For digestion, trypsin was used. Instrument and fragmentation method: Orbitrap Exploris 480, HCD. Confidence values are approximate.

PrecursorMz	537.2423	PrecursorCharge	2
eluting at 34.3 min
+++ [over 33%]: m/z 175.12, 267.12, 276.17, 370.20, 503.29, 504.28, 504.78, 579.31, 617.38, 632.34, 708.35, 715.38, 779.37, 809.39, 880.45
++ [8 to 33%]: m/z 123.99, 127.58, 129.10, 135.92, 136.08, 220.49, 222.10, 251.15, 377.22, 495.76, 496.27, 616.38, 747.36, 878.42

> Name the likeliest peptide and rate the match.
{"MYM[Oxidation]QVETR": "98%"}

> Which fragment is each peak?
y6-CH4SO (715.38), y1 (175.12), a2 (267.12), y5 (632.34), y6 (779.37), y4 (504.28), y2 (276.17), imm. Y (136.08)

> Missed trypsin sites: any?
The peptide contains none.

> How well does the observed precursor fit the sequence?
The computed m/z is 537.2414; the error is therefore +1.8 ppm.

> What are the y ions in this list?
y1, y2, y4, y5 and y6.

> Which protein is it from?
Cytochrome b-245 chaperone 1 (Cybc1, Q3TYS2), residues 1 to 8.